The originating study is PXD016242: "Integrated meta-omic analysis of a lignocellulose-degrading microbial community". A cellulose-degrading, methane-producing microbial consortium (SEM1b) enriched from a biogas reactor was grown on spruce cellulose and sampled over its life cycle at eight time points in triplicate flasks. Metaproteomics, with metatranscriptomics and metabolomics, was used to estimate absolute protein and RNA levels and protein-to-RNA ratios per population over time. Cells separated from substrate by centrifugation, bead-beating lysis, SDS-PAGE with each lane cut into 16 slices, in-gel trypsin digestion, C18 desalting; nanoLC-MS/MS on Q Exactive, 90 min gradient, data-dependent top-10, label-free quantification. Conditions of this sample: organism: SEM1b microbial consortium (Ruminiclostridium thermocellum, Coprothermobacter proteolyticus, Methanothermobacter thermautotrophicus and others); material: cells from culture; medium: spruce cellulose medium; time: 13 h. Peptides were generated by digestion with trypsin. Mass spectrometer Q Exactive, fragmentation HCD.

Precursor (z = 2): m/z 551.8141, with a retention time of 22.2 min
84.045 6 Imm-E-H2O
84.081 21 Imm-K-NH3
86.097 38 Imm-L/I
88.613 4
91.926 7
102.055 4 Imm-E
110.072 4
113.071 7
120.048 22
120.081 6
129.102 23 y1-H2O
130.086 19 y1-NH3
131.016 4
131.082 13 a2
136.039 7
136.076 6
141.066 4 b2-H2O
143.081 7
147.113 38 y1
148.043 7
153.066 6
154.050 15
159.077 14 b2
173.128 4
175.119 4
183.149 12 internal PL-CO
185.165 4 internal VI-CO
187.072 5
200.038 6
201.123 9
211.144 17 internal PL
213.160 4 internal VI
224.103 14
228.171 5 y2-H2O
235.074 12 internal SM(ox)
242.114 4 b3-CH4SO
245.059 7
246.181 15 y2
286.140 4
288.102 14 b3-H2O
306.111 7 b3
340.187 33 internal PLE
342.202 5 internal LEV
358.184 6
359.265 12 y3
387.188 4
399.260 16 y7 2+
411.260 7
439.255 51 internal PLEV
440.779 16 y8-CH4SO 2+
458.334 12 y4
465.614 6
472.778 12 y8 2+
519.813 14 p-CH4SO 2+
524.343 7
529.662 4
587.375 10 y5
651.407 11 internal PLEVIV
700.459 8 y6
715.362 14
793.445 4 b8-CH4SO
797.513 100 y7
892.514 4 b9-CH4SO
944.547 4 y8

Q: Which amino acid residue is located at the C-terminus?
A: Lysine, symbol K.

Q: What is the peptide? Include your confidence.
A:
1) ASM(ox)PLEVIVK (99%)

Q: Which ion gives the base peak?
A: At m/z 797.513 the ion is y7, which denotes the last 7 residues (PLEVIVK), charge 1+.

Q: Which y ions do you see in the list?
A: y1, y2, y3, y4, y5, y6, y7 and y8.

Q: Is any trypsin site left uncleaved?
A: No missed sites.